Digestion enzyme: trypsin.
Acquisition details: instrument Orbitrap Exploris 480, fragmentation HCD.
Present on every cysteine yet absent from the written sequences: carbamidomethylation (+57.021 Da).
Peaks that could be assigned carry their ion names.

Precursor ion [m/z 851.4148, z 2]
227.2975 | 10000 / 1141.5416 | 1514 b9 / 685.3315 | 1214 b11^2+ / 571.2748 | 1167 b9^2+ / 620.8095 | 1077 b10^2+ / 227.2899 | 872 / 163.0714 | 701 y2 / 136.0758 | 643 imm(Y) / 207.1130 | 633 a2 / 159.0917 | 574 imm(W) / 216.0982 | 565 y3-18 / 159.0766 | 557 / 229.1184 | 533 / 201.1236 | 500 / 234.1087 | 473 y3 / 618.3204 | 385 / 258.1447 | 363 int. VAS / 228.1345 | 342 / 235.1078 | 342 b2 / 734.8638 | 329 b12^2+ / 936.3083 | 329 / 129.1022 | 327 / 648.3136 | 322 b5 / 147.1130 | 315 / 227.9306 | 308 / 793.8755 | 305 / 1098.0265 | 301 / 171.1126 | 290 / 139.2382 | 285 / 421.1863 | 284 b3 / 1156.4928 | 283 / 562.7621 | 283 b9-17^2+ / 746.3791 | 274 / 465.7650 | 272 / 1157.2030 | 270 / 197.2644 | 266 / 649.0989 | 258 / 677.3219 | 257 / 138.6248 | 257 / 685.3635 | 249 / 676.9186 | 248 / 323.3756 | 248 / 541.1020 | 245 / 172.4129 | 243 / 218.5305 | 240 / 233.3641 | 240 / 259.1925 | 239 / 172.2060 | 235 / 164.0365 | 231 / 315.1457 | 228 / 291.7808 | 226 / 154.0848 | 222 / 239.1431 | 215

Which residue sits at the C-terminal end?
The residue is glycine (G).

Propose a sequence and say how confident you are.
AYWQVHLDQVEVASG, very strong

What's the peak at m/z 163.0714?
m/z 163.0714: y2, the last 2 residues (SG), charge 1+.

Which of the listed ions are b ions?
b2, b3, b5, b9, b10, b11 and b12.

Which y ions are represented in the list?
y2 and y3.